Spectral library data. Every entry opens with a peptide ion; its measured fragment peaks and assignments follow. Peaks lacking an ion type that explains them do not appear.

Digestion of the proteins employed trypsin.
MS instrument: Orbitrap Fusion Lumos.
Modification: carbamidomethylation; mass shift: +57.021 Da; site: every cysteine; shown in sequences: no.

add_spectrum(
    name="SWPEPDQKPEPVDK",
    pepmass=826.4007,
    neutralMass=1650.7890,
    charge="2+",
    ms2=[(129.10, 5, "y1-H2O"), (130.09, 2, "y1-NH3"), (147.11, 4, "y1"), (159.09, 2, "imm. W"), (169.13, 1, "int(PV-CO)"), (197.13, 1, "int(PV)"), (199.11, 23, "int(PE-CO)"), (213.09, 3, "int(PD)"), (227.10, 26, "int(PE)"), (244.09, 1, "int(DQ)"), (244.13, 2, "y2-H2O"), (246.12, 28, "a2"), (262.14, 13, "y2"), (274.12, 23, "b2"), (312.15, 6, "int(PVD)"), (341.15, 12, "int(PDQ)"), (372.19, 1, "int(DQK)"), (423.22, 2, "int(PEPV)"), (439.18, 4, "int(PEPD)"), (440.25, 2, "y4-H2O"), (458.26, 25, "y4"), (469.24, 11, "int(PDQK)"), (538.25, 4, "int(PEPVD)"), (567.24, 2, "int(PEPDQ)"), (666.34, 5, "y6-H2O"), (684.36, 42, "y6"), (695.34, 16, "int(PEPDQK)"), (812.45, 9, "y7"), (923.48, 8, "y8-NH3"), (940.51, 10, "y8"), (1055.53, 7, "y9"), (1134.57, 10, "y10-H2O"), (1152.59, 100, "y10"), (1263.61, 6, "y11-H2O"), (1281.62, 4, "y11"), (1378.68, 42, "y12")]
)
Est. probability: 99%

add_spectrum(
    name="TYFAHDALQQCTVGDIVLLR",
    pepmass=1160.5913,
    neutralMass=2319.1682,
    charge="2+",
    ms2=[(110.07, 42, "imm. H"), (120.08, 8, "imm. F"), (158.09, 3, "y1-NH3"), (175.12, 37, "y1"), (181.11, 9, "int(AH-CO)"), (209.10, 12, "int(AH)"), (237.12, 39, "a2"), (253.09, 37, "int(HD)"), (265.12, 49, "b2"), (271.18, 5, "y2-NH3"), (286.14, 3, "int(GDI)"), (288.20, 12, "y2"), (311.14, 4, "int(YF)"), (324.13, 36, "int(AHD)"), (356.17, 9, "int(FAH)"), (384.26, 6, "y3-NH3"), (385.21, 3, "int(VGDI)"), (395.17, 13, "int(AHDA)"), (401.29, 20, "y3"), (412.19, 31, "b3"), (437.21, 15, "int(HDAL)"), (465.22, 3, "b4-H2O"), (471.20, 24, "int(FAHD)"), (483.22, 9, "b4"), (500.35, 14, "y4"), (592.29, 32, "a5"), (602.27, 7, "b5-H2O"), (613.44, 100, "y5"), (620.28, 22, "b5"), (717.30, 7, "b6-H2O"), (728.47, 9, "y6"), (735.31, 66, "b6"), (778.35, 13, "a7"), (785.49, 41, "y7"), (788.33, 11, "b7-H2O"), (806.34, 59, "b7"), (884.56, 18, "y8"), (901.42, 3, "b8-H2O"), (902.42, 4, "b8-H2O M+1"), (967.60, 3, "y9-H2O"), (985.60, 27, "y9"), (1047.49, 22, "b9"), (1145.63, 54, "y10"), (1175.55, 11, "b10"), (1255.69, 6, "y11-H2O"), (1256.67, 23, "y11-NH3"), (1273.69, 69, "y11"), (1383.74, 4, "y12-H2O"), (1384.73, 33, "y12-NH3"), (1401.75, 79, "y12"), (1418.61, 3, "b12-H2O"), (1497.81, 3, "y13-NH3"), (1514.84, 24, "y13"), (1515.83, 32, "y13 M+1"), (1568.84, 5, "y14-NH3"), (1585.87, 65, "y14"), (1683.87, 9, "y15-NH3"), (1700.90, 58, "y15"), (1707.74, 5, "b15"), (1820.92, 16, "y16-NH3"), (1837.95, 16, "y16"), (1891.95, 4, "y17-NH3"), (1908.99, 12, "y17"), (2056.07, 13, "y18")]
)
Est. probability: 99%

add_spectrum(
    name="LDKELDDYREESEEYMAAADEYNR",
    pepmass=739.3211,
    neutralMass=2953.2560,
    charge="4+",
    ms2=[(102.05, 6, "imm. E"), (104.05, 13, "imm. M"), (115.09, 5, "int(AA-CO)"), (136.08, 42, "imm. Y"), (143.08, 5, "int(AA)"), (175.12, 6, "y1"), (217.08, 4, "int(ES)"), (243.13, 3, "int(EL)"), (245.08, 5, "int(DE)"), (272.13, 3, "y2-NH3"), (289.16, 4, "y2"), (328.11, 3, "int(EES-H2O)"), (346.13, 3, "int(EES)"), (452.22, 15, "y3"), (468.25, 2, "b4-H2O"), (486.25, 7, "b4"), (581.27, 28, "y4"), (599.34, 2, "b5"), (679.27, 3, "y5-NH3"), (696.29, 49, "y5"), (714.37, 4, "b6"), (767.33, 48, "y6"), (802.85, 3, "b13-H2O++"), (820.35, 5, "y7-H2O"), (829.39, 3, "b7"), (838.37, 45, "y7"), (909.40, 43, "y8"), (1040.44, 9, "y9"), (1493.67, 5, "b12"), (1622.71, 24, "b13"), (1723.76, 9, "a14"), (1733.75, 8, "b14-H2O"), (1751.76, 100, "b14"), (1886.82, 22, "a15"), (1896.81, 11, "b15-H2O"), (1914.82, 67, "b15"), (2045.86, 9, "b16"), (2116.90, 6, "b17")]
)
Est. probability: 99%